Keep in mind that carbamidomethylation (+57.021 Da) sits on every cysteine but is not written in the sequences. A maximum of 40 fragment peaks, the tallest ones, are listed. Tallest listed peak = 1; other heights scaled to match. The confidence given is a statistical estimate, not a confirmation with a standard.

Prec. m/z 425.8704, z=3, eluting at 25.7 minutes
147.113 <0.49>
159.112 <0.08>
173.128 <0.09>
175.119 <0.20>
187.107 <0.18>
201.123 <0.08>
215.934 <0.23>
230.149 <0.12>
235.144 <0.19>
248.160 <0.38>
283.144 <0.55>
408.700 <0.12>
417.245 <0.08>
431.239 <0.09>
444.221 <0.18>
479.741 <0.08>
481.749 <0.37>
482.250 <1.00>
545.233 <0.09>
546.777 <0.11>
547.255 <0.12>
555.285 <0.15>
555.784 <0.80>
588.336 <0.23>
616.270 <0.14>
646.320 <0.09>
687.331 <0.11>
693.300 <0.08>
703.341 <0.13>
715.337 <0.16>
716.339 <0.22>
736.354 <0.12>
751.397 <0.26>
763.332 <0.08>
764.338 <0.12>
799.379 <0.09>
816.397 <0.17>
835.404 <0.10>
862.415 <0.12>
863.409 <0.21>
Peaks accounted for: y1 147.11, y3 431.24, y7 816.40, y7^2 408.70, y8^2 444.22, y9^2 479.74, y7-NH3 799.38
Interpretation: ESTAAGNDVFHK, 90%
Elemental formula: C54H82N16O20 | Mass error: +0.2 ppm | Share of listed intensity explained: 15% | Bond coverage: 5 of 11 | Species: Bos taurus | Order taken from the database: E1-T3, G6-V9, F10-H11

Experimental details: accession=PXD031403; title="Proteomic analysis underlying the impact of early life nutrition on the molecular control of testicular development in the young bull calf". Taxonomy: Bos taurus. Sample details: material: testes parenchyma. The digest was prepared with trypsin. Which instrument and fragmentation? Q Exactive and HCD.